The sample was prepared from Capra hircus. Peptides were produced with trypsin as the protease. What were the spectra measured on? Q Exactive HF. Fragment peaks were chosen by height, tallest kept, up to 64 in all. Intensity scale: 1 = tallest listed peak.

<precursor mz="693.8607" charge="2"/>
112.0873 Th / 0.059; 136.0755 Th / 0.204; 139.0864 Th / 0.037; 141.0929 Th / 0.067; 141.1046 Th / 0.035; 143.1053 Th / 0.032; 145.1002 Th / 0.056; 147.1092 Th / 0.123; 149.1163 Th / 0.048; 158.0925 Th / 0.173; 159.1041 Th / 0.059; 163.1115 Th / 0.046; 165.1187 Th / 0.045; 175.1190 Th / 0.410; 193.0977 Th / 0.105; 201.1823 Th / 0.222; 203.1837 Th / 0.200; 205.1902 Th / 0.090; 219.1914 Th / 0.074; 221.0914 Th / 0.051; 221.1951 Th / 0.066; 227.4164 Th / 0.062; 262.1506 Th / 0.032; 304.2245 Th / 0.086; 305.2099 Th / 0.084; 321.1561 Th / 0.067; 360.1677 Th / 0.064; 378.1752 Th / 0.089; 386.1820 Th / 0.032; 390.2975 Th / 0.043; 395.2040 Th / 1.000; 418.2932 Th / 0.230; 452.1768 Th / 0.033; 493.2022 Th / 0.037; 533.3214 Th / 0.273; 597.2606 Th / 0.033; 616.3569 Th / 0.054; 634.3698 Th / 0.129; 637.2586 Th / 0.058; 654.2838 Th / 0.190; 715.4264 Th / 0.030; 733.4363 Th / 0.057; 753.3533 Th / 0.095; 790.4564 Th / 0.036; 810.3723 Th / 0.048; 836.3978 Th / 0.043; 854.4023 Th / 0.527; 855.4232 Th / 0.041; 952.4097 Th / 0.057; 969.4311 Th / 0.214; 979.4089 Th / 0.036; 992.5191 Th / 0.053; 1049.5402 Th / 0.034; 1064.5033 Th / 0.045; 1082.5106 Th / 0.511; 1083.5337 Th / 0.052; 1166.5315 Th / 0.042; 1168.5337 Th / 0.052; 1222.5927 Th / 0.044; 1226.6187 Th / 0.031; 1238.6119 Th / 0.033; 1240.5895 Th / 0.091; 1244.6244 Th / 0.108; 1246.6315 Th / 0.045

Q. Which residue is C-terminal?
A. The residue is arginine (R).

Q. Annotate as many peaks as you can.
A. 112.0873 immonium R-NH3, 136.0755 immonium Y, 158.0925 y1-NH3, 175.1190 y1, 193.0977 GY-CO internal, 221.0914 GY internal, 305.2099 intact tag, 321.1561 y2-NH3, 378.1752 y3-NH3, 390.2975 a1, 395.2040 y3, 418.2932 b1, 493.2022 y4-NH3, 533.3214 b2, 597.2606 y5, 616.3569 b3-H2O, 634.3698 b3, 637.2586 y6-NH3, 654.2838 y6, 715.4264 b4-H2O, 733.4363 b4, 753.3533 y7, 790.4564 b5, 836.3978 y8-H2O, 854.4023 y8, 952.4097 y9-NH3, 969.4311 y9, 992.5191 b7, 1049.5402 b8

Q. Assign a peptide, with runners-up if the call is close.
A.
1. [iTRAQ8plex]-LDTVGSDGYR (confident)

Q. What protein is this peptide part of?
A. Prostaglandin F2 receptor negative regulator (PTGFRN, A0A452F2E7), residues 222 to 231; it is shared, with other genes numbering 2.